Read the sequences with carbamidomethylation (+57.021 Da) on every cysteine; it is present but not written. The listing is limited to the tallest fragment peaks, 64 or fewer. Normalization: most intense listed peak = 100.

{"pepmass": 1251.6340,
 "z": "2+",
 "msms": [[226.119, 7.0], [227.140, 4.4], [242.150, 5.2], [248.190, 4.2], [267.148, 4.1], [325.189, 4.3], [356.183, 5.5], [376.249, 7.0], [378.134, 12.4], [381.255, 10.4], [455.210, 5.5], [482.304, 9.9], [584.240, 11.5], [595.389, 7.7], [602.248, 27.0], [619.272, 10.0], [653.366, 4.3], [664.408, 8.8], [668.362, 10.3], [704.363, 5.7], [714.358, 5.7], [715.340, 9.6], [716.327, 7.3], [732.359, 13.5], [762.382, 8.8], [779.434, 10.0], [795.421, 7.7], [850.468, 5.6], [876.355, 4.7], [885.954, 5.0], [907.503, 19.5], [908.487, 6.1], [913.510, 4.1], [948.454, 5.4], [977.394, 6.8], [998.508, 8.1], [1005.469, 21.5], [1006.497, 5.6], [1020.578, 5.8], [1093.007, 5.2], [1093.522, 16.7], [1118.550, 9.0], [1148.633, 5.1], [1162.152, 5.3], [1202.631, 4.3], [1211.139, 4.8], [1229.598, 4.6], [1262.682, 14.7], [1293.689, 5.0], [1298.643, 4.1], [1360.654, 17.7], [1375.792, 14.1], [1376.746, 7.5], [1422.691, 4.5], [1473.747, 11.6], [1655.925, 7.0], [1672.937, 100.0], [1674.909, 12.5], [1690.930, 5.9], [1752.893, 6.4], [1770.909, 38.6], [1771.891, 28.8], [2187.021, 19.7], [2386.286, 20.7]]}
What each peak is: y3+ +SLR[Label:13C(6)] 381.255, y4+ +T 482.304, y5+ +L 595.389, y6+ +S[Phospho] 762.382, y8+ +AD 948.454, y9+ +G 1005.469, y10+ +L 1118.550, y12+ +NQ 1360.654, y13+ +L 1473.747, y16+ +PSI 1770.909, y16++ 885.954, b2+ +QL 242.150, b5+ +TEM[Oxidation] 619.272, b6+ +L 732.359, y6-H3PO4+ 664.408, y7-H3PO4+ 779.434, y8-H3PO4+ 850.468, y9-H3PO4+ 907.503, y10-H3PO4+ 1020.578, y11-H3PO4+ 1148.633, y11-NH3+ 1229.598, y12-H3PO4+ 1262.682, y16-H3PO4+ 1672.937, y16-H2O+ 1752.893, b3-H2O+ 325.189, b4-NH3+ 455.210, b5-NH3+ 602.248, b6-CH4SO+ 668.362, b6-H2O+ 714.358, b6-NH3+ 715.340, a6+ 704.363, precursor-H3PO4++ 1202.631, internal TEM[Oxidation] 378.134
Putative peptide: QLTEM[Oxidation]LPSILNQLGADS[Phospho]LTSLR[Label:13C(6)]
Estimated probability: 98%
Modifications: oxidation on M5, phosphorylation on S17 and a heavy SILAC label on R22; Calculated mass: 2501.2544 Da; Error: -0.4 ppm; Explained intensity: 63%; Backbone bonds with an ion: 12 of 21; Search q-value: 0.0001; Protein match: Transcription factor BTF3 (BTF3, P20290); Protein positions: 142-163; Species: Homo sapiens; Observed mass: 2501.253 Da

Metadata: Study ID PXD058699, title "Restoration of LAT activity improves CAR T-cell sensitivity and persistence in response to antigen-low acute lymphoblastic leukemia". Species: Homo sapiens. Protein digestion was performed with trypsin. Instrument: Q Exactive HF-X. These are deconvoluted peaks, so an ion of higher charge, the precursor included, can appear at its 1+ m/z.